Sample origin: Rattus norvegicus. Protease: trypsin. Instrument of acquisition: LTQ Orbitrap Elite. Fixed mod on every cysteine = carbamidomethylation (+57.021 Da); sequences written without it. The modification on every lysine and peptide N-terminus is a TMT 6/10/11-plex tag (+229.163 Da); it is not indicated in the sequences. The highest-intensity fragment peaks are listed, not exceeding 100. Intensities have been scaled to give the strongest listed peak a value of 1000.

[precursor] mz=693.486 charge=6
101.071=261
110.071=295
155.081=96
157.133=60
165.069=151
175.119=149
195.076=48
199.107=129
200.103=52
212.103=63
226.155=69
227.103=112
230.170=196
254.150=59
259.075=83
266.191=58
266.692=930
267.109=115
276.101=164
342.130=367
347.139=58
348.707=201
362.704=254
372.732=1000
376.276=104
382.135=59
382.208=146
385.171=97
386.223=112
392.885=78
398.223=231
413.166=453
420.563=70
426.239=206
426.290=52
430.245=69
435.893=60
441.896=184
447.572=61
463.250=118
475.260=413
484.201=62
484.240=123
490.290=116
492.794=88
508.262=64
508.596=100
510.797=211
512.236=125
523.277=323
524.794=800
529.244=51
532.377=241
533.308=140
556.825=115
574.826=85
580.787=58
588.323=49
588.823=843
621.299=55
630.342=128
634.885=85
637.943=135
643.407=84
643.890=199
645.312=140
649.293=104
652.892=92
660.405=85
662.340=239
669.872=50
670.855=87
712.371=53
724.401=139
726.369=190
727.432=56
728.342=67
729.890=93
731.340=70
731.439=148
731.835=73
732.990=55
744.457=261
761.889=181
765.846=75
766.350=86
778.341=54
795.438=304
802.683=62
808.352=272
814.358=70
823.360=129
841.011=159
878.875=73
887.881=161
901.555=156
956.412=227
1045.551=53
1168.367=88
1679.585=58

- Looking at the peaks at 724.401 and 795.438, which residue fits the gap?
  The interval measures 71.037 and matches alanine (A), residue mass 71.037.

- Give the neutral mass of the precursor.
  The expression (m/z − 1.00728) × 6 evaluates to 4154.872 Da.

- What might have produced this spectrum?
  * M[Oxidation]LPHAPGVQM[Oxidation]QAIPEDAVHEDS[Phospho]GDEDGEDPDKR 0.99

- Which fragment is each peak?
  * 101.071 = imm. Q
* 110.071 = imm. H
* 155.081 = int PG
* 175.119 = y1
* 199.107 = int PE-CO
* 200.103 = int QA
* 227.103 = int PE
* 230.170 = tag ion
* 254.150 = int PGV
* 266.692 = y2^2
* 267.109 = int HE
* 276.101 = int QM[Oxidation]
* 342.130 = int PED
* 347.139 = int M[Oxidation]QA
* 362.704 = b4^2
* 372.732 = y4^2
* 382.135 = int HED
* 382.208 = int PGVQ
* 398.223 = b5^2
* 413.166 = int PEDA
* 426.290 = b2-CH4SO
* 430.245 = y5^2
* 475.260 = b7^2
* 490.290 = b2
* 512.236 = int PEDAV
* 523.277 = y7^2
* 524.794 = b8^2
* 529.244 = int PGVQM[Oxidation]
* 532.377 = y2
* 580.787 = y8^2
* 588.823 = b9^2
* 645.312 = y9^2
* 649.293 = int PEDAVH
* 660.405 = b4-CH4SO
* 662.340 = b10^2
* 724.401 = b4
* 726.369 = b11^2
* 727.432 = y4-NH3
* 731.340 = y11^2
* 731.439 = b5-CH4SO
* 744.457 = y4
* 761.889 = b12^2
* 765.846 = y12-H3PO4^2
* 766.350 = y12-H3PO4^2+i
* 795.438 = b5
* 823.360 = y13-H3PO4^2
* 841.011 = y20^3
* 887.881 = y14-H3PO4^2
* 1045.551 = y7

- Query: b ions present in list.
  b2, b4, b5, b7, b8, b9, b10, b11 and b12.